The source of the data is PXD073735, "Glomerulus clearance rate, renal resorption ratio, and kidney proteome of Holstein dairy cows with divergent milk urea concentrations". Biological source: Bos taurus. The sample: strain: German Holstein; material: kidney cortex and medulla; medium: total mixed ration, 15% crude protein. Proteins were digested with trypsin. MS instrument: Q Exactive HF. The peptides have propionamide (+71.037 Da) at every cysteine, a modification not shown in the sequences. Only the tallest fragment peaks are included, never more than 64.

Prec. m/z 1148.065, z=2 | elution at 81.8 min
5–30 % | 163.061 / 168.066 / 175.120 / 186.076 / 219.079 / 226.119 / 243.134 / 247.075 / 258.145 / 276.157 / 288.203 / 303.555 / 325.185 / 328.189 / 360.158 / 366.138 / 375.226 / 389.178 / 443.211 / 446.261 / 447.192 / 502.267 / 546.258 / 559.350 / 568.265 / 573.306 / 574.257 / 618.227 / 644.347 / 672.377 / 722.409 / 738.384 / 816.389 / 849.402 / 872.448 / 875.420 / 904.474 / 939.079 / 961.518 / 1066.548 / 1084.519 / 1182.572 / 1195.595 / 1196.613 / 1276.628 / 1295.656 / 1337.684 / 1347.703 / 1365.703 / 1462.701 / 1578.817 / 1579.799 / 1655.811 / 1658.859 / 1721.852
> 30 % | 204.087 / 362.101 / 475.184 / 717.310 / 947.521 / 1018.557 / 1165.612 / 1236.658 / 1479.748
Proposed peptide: DMDLVE(+14.02)VNEAFAPQYLAVEK
Conf.: fairly high, 90%
Chemical formula: C103H159N23O34S
Calculated mass: 2294.1141 Da
Matched intensity: 68%
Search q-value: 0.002
Protein: 3-ketoacyl-CoA thiolase, mitochondrial (ACAA2, Q3T0R7)
Neutral mass: 2294.115 Da
Stretches of unproven order: D1-M2, P13-Q14, E19-K20
Fragment ions: a2 (219.079) | int. PQ (226.119) | int. VE(+14.02) (243.134) | b2 (247.075) | y2-H2O (258.145) | y2 (276.157) | int. DLV (328.189) | int. MDL (360.158) | b3 (362.101) | y3 (375.226) | y4 (446.261) | a4 (447.192) | b4 (475.184) | int. PQYL (502.267) | a5 (546.258) | y5 (559.350) | int. PQYLA (573.306) | b5 (574.257) | int. PQYLAV (672.377) | b6 (717.310) | y6 (722.409) | b7 (816.389) | y8 (947.521) | y9 (1018.557) | y10 (1165.612) | y11 (1236.658) | y12-H2O (1347.703) | y12 (1365.703) | y13-NH3 (1462.701) | y13 (1479.748) | y14 (1578.817) | y15 (1721.852)